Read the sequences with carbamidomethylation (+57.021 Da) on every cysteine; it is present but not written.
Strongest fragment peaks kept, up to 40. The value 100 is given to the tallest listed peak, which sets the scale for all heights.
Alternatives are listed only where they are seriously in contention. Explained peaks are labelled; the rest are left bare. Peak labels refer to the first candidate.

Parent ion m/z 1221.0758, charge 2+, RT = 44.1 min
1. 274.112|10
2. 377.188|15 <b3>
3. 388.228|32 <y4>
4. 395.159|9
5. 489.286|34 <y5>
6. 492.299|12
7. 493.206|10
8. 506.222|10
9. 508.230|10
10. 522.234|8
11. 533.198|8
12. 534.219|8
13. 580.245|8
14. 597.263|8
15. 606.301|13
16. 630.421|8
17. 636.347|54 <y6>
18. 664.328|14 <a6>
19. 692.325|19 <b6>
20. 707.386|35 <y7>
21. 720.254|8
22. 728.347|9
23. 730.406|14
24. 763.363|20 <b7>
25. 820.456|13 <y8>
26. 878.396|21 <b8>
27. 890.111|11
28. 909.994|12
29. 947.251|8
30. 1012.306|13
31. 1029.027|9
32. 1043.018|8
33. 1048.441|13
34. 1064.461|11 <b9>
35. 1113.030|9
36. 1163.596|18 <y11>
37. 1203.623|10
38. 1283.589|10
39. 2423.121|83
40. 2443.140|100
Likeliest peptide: NYVDLSADWDVNDNLAFTGGVR (99%)
Modifications: none
Molecular formula: C107H157N29O37
Monoisotopic mass: 2440.1295 Da
Mass error: +3.1 ppm
Intensity explained: 39%
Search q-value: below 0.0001
Species: Caulobacter vibrioides
Measured neutral mass: 2440.137 Da
Residues whose order the peaks leave open: N1-V3, D4-S6, D10-V11, N12-N14, G19-R22

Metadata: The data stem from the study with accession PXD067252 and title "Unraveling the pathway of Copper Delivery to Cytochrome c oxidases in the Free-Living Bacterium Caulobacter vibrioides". The sample under study is from Caulobacter vibrioides NA1000. Experimental condition: strain: NA1000; material: whole cells. Proteolysis: trypsin. The measurements were made on timsTOF Pro.